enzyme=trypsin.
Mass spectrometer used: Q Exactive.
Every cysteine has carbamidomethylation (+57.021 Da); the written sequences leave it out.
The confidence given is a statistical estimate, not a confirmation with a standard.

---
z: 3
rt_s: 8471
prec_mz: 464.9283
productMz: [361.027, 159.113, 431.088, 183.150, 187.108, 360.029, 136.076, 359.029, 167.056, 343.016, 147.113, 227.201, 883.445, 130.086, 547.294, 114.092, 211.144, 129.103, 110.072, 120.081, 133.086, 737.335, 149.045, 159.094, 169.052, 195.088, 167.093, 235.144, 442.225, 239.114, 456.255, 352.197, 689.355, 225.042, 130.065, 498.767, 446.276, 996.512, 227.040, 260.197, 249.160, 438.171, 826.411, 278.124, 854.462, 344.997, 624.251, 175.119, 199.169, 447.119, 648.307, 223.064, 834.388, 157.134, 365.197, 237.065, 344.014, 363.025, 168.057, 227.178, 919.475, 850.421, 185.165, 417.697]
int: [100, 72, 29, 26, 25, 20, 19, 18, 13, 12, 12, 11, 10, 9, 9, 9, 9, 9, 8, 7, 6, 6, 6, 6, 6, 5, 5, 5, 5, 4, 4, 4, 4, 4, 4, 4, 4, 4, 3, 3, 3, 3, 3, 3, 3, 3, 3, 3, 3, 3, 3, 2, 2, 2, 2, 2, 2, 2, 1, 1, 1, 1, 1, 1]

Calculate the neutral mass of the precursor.
With 1.00728 as the proton mass, (m/z − 1.00728) × 3 = 1391.763 Da.

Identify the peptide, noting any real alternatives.
SVLPIGHQDWLK
Confidence: confident
Other possibilities: -

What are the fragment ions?
y(1) 147.113, y(2) 260.197, y(3) 446.276, y(7) 883.445, y(7)++ 442.225, y(8)++ 498.767, y(9)++ 547.294, y(9)+++ 365.197, b(2) 187.108, y(1)-H2O 129.103, y(1)-NH3 130.086, a(2) 159.113, internal-GHQD 438.171, internal-PIGHQD 648.307, immonium H 110.072, immonium W 159.094